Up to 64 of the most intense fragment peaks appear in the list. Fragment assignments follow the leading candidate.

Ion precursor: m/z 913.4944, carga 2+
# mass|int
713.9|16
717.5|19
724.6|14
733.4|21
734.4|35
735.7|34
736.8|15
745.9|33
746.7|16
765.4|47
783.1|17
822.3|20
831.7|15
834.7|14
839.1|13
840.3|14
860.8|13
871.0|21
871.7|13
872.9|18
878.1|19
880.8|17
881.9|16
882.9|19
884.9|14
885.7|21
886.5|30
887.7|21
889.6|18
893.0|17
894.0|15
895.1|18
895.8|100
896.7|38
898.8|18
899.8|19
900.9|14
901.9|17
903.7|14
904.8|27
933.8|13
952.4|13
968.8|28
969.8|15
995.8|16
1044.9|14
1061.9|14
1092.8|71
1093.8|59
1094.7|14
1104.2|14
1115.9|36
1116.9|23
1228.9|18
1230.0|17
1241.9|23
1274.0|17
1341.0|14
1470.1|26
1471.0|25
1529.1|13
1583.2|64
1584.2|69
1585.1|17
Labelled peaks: 831.7 is y7 | 968.8 is y8 | 1115.9 is y9 | 1228.9 is y10 | 1529.1 is y14 | 765.4 is y14++ | 995.8 is b10 | 1241.9 is b12 | 1341.0 is b13 | 1470.1 is b14 | 735.7 is b14++ | 1583.2 is b15 | 904.8 is parent-H2O++ | 969.8 is y8 iso1 | 1116.9 is y9 iso1 | 1230.0 is y10 iso1 | 1471.0 is b14 iso1 | 1584.2 is b15 iso1
Rank 1: SPLGGGEIFHFVVEIPK
Conf.: 99%
Molecular formula: C87H132N20O23
Precursor error: -1.7 ppm
Intensity explained: 34%
Bond coverage: 9 of 16
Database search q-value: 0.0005
Neutral mass: 1824.974 Da
Stretches of unproven order: S1-L3, G4-E7, F11-V12, P16-K17

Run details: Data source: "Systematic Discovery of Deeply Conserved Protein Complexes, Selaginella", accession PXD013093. The sample was taken from Selaginella moellendorffii. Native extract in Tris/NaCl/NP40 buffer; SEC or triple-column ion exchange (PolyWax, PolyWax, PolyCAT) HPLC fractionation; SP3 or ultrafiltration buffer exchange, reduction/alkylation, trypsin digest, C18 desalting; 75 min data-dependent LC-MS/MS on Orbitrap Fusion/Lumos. Recorded for this sample: run type: fraction series; material: green tissue; extract: native protein extract, size exclusion chromatography; fraction: SEC fraction 23. Digestion: trypsin. Instrument of acquisition: Orbitrap Fusion Lumos. Fragment m/z values are accurate only to about 0.5.